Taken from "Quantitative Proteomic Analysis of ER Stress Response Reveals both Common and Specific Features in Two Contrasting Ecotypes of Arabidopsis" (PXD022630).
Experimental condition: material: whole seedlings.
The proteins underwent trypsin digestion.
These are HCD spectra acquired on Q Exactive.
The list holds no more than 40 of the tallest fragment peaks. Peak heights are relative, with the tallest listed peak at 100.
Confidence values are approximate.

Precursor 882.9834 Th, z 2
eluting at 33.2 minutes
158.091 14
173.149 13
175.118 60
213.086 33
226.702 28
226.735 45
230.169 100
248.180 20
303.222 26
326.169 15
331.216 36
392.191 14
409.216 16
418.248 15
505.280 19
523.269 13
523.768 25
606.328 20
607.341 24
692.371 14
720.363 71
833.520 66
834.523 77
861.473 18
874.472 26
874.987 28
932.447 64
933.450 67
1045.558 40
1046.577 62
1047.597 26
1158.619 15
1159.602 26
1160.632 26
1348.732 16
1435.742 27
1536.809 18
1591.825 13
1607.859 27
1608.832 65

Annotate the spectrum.
175.12 -> y(1); 409.22 -> y(3); 833.52 -> y(7); 331.22 -> b(1); 418.25 -> b(2); 505.28 -> b(3); 606.33 -> b(4); 720.36 -> b(5); 932.45 -> b(7); 1158.62 -> b(9); 158.09 -> y(1)-NH3; 392.19 -> y(3)-NH3; 303.22 -> a(1); 692.37 -> a(5); 874.47 -> p-NH3^2; 213.09 -> int PD; 326.17 -> int PDL; 230.17 -> tag ion; 874.99 -> p-NH3^2 M+1; 933.45 -> b(7) M+1

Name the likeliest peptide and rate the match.
* [TMT6plex]-TSSTNPDLIVVSFR 99%

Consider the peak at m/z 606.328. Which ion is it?
The m/z 606.328 peak is b(4), meaning the first 4 residues (TSST), charge 1+.

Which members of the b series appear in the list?
b1, b2, b3, b4, b5, b7 and b9.

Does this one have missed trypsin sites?
None were missed.

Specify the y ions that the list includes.
y1, y3 and y7.